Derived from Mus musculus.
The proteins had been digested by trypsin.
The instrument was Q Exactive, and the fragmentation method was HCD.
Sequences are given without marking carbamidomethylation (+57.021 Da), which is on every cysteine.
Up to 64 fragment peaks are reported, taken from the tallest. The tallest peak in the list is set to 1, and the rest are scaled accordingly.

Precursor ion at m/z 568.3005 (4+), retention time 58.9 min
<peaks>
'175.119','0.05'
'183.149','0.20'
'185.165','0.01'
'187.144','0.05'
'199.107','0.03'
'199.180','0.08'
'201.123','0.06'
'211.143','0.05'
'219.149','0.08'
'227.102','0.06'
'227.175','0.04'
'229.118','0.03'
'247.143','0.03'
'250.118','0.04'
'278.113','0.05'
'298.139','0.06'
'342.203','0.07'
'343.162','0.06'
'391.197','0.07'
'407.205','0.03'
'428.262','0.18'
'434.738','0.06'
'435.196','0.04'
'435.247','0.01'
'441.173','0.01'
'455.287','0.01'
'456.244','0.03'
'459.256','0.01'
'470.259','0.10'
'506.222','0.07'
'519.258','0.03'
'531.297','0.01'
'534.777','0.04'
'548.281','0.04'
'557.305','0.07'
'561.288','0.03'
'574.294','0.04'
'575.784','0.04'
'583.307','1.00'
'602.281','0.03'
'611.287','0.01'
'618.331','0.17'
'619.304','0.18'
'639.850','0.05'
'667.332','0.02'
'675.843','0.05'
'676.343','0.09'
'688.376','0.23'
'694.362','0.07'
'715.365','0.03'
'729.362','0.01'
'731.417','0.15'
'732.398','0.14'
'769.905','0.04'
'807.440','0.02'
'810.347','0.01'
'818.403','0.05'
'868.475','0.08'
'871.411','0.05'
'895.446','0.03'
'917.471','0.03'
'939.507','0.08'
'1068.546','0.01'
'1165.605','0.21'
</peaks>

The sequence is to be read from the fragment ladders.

The precursor ion at m/z 568.3005 carries charge 4+, so its neutral mass is 2269.173 Da.

y series, read from the C-terminus, starting from water plus a proton (19.018):
y1 175.119: +156.101 = R
y 531.297: +356.178 = residues not identified by this step
y 618.331: +87.034 = S
y 731.417: +113.086 = L/I
y 868.475: +137.058 = H
y 939.507: +71.032 = A
y 1068.546: +129.039 = E
y 1165.605: +97.059 = P
From the last y ion to the whole peptide (MH+): 1104.58 = residues not identified by this step

b series | from N-terminus | start H+ (1.007):
b2 227.175: +226.168 = tentatively L/I + L/I
b3 342.203: +115.028 = D
b4 455.287: +113.084 = L/I
b6 732.398: +277.111 = tentatively N + Y, order unknown
b7 895.446: +163.048 = Y

b 895.446 plus y 1165.605 differs from the neutral mass plus two protons by 210.14 = tentatively L/I + P, order unknown

Putting the steps together: [226.168]DL[277.111]Y[210.14]PEAHLS[356.178]R. This is not a full sequence. Leu and Ile weigh the same, so both are written L.

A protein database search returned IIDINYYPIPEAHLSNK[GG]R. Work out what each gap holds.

The gap of 226.168 is II, calculated 226.168.
The gap of 277.111 is NY, calculated 277.106.
The gap of 210.14 is PI, calculated 210.137.
The gap of 356.178 is NK[GG], calculated 356.181.
Whole peptide: calculated 2269.186 Da, measured 2269.173.

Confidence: 0.90
Annotated peaks: 583.307 is y9(2+) | 688.376 is y11(2+) | 1165.605 is y9 | 183.149 is int(PI-CO) | 618.331 is y4 | 731.417 is y5 | 732.398 is b6 | 470.259 is y7(2+) | 868.475 is y6 | 199.180 is a2 | 939.507 is y7 | 506.222 is int(DINY) | 342.203 is b3 | 391.197 is int(INY) | 557.305 is int(LSNK[GG]) | 434.738 is y6(2+) | 298.139 is int(PEA) | 343.162 is int(DIN) | 227.102 is int(PE) | 201.123 is int(LS) | 278.113 is int(NY) | 175.119 is y1 | 211.143 is int(PI) | 639.850 is y10(2+) | 548.281 is int(PEAHL) | 574.294 is y9-H2O(2+) | 769.905 is y12(2+) | 250.118 is int(NY-CO) | 534.777 is y8(2+) | 435.196 is int(PEAH) | 227.175 is b2 | 456.244 is int(IDIN) | 229.118 is int(ID) | 715.365 is b6-NH3 | 199.107 is int(PE-CO) | 895.446 is b7 | 459.256 is y11(3+) | 455.287 is b4 | 1068.546 is y8 | 531.297 is y3